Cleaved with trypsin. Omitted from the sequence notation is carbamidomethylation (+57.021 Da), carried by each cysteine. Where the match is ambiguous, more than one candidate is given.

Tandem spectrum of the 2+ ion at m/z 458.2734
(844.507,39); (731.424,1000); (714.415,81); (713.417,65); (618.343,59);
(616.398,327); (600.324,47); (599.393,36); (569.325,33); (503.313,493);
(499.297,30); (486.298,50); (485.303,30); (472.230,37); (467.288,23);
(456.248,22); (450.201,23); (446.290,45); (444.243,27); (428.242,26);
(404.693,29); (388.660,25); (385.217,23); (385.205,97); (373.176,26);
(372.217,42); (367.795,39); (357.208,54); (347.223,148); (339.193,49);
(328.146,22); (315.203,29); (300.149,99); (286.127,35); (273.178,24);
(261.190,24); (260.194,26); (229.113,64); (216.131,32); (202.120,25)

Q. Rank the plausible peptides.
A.
* AIDLGVSKI - 0.99

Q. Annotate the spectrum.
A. 216.13 SK internal | 260.19 y2+ | 300.15 b3+ | 347.22 y3+ | 357.21 y7-H2O++ | 385.21 DLGV internal | 446.29 y4+ | 485.30 y5-H2O+ | 503.31 y5+ | 569.33 b6+ | 616.40 y6+ | 713.42 y7-H2O+ | 731.42 y7+ | 844.51 y8+

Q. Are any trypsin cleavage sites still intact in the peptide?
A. 1; cleavage was missed after K8.

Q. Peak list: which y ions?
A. y2, y3, y4, y5, y6, y7 and y8.

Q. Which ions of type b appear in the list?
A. b3 and b6.

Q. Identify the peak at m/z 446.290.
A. Peak m/z 446.290 -> y4+: the last 4 residues (VSKI), charge 1+.